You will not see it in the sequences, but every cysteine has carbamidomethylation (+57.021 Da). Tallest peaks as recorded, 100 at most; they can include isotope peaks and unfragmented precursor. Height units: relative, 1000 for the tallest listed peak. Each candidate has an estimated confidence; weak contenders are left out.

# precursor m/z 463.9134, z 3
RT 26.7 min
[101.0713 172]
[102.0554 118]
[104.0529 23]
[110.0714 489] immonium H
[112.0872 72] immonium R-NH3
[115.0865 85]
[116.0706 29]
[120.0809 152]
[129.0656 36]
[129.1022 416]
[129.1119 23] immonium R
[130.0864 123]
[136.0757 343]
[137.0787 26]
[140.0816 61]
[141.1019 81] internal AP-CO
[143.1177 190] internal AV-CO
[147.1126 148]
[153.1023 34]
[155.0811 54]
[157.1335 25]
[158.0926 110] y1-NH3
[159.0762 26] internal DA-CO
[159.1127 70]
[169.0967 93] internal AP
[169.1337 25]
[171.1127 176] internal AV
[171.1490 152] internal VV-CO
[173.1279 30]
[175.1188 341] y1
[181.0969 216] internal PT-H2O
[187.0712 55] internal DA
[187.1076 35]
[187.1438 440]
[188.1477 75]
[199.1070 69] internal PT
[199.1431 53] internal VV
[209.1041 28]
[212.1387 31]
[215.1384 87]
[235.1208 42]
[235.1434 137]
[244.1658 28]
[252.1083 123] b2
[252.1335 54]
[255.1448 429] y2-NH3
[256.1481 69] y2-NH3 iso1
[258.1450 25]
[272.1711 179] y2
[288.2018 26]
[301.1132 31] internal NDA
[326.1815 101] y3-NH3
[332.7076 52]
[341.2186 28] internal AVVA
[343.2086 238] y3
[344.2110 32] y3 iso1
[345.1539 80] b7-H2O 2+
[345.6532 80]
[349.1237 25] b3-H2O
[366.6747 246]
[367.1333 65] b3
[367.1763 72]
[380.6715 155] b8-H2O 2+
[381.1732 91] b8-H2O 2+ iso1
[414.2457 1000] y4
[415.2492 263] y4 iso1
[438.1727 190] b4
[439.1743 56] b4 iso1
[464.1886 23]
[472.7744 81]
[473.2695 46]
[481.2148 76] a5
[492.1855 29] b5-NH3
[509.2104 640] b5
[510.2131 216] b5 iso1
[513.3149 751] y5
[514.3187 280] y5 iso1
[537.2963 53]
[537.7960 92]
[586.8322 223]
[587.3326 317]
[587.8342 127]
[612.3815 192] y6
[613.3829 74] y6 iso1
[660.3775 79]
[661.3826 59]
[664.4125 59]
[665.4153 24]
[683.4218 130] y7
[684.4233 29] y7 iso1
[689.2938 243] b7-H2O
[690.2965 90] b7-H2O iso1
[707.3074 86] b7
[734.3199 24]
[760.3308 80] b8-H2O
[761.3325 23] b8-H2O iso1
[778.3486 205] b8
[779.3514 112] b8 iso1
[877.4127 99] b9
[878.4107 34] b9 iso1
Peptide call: HNDAAPTAVVAAPR 0.99
Calculated mass: 1388.7161 Da
Precursor mass error: +1.7 ppm
Share of listed intensity explained: 65%
From protein: Protein xylosyltransferase (PANT1444_LOCUS19463, A0A7S0NES4)
Precursor neutral mass: 1388.718 Da
Order taken from the database: H1-N2, P6-T7

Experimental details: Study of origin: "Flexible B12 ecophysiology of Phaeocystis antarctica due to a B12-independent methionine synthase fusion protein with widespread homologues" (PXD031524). This one is from Phaeocystis antarctica. The sample was digested using trypsin. Run on Q Exactive.